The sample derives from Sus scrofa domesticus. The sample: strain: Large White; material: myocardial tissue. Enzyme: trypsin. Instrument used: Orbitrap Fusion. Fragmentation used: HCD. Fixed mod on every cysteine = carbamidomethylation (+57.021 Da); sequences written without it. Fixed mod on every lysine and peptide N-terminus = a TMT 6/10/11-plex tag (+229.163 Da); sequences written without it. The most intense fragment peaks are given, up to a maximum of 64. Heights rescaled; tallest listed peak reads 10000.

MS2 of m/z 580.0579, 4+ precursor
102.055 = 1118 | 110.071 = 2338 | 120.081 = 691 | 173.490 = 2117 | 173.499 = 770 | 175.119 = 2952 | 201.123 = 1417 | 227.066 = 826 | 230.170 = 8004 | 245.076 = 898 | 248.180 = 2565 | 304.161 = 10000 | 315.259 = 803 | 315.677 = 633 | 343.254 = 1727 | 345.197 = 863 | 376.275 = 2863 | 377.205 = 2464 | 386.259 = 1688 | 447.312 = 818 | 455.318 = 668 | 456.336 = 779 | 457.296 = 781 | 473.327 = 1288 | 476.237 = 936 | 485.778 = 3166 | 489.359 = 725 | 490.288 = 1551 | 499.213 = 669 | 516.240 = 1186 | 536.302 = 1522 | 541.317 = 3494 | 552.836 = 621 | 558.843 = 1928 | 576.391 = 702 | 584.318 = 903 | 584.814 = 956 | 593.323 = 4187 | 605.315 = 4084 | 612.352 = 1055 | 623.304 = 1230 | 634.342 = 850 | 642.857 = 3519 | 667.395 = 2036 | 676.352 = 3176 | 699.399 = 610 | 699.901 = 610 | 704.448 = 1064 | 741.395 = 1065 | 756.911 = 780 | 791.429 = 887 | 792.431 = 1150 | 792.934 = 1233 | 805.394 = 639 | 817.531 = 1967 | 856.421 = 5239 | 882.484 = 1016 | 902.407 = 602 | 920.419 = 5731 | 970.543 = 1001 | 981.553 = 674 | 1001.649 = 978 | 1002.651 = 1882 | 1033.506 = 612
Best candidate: M[Oxidation]LDAEDIVNTPKPDER - 99%
Formula: C93[13C]8H167N23[15N]2O34S
Calculated mass: 2316.2037 Da
Mass error: -0.5 ppm
Backbone bonds with an ion: 13 of 15
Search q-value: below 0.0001
Source protein: Actinin alpha 2 (ACTN2, A0A8D1QD64)
Protein positions: 228-243
Taxon: Sus scrofa
Measured neutral mass: 2316.202 Da
Peak labels: {"102.055": "Imm-E", "175.119": "y1", "227.066": "internal-ED-H2O", "230.170": "tag ion", "245.076": "internal-ED", "304.161": "y2", "377.205": "b1", "455.318": "internal-PK", "485.778": "y6²⁺", "490.288": "b2", "499.213": "y4-NH3", "516.240": "y4", "536.302": "y7²⁺", "541.317": "b3-CH4SO", "584.318": "y8-H2O²⁺", "584.814": "y8-NH3²⁺", "593.323": "y8²⁺", "605.315": "b3", "612.352": "b4-CH4SO", "634.342": "y9-NH3²⁺", "642.857": "y9²⁺", "667.395": "internal-PKPD", "676.352": "b4", "699.399": "y10²⁺", "699.901": "y10²⁺+i", "741.395": "b5-CH4SO", "756.911": "y11²⁺", "805.394": "b5", "856.421": "b6-CH4SO", "902.407": "b6-H2O", "920.419": "b6", "970.543": "y6", "1033.506": "b7"}